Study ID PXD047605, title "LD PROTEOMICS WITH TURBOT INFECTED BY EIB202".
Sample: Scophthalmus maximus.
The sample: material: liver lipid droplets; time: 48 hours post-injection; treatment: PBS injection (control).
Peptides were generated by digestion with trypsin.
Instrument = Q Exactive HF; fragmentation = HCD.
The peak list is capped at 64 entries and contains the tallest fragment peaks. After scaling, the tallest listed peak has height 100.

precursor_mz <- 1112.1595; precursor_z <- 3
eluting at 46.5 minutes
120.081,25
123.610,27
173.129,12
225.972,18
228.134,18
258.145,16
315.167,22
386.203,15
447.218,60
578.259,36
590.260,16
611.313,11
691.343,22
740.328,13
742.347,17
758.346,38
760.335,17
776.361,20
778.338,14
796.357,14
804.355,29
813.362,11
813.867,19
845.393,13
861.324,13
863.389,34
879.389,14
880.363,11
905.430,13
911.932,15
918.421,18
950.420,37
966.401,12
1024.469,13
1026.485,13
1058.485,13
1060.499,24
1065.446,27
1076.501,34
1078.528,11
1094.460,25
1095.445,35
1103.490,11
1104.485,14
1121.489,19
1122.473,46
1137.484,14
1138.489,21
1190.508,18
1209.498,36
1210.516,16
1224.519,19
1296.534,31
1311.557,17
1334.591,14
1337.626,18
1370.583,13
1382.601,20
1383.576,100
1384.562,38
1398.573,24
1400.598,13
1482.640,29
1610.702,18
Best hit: SGLGAGM(ox)SVGSGVGGFSNSVQVSSSGN(deam)SGDIMGNEK, probability 99%
Cleavages seen: 19 of 35
Order not fixed by the main ion series: S1-L3, G6-M7, S8-V9, G10-V13, G14-F16, S17-V20, G29-D30, G33-K36
Fragment matches: 120.081 [imm F]; 228.134 [internal-VQ]; 258.145 [b3]; 315.167 [b4]; 386.203 [b5]; 447.218 [y4]; 578.259 [y5]; 590.260 [b7]; 691.343 [y6]; 758.346 [b9-H2O]; 776.361 [b9]; 863.389 [y8]; 950.420 [y9]; 1058.485 [b13-H2O]; 1065.446 [y10]; 1076.501 [b13]; 1121.489 [y23-NH3(2+)]; 1122.473 [y11]; 1209.498 [y12]; 1296.534 [y13]; 1337.626 [b16]; 1383.576 [y14]; 1482.640 [y15]; 1610.702 [y16]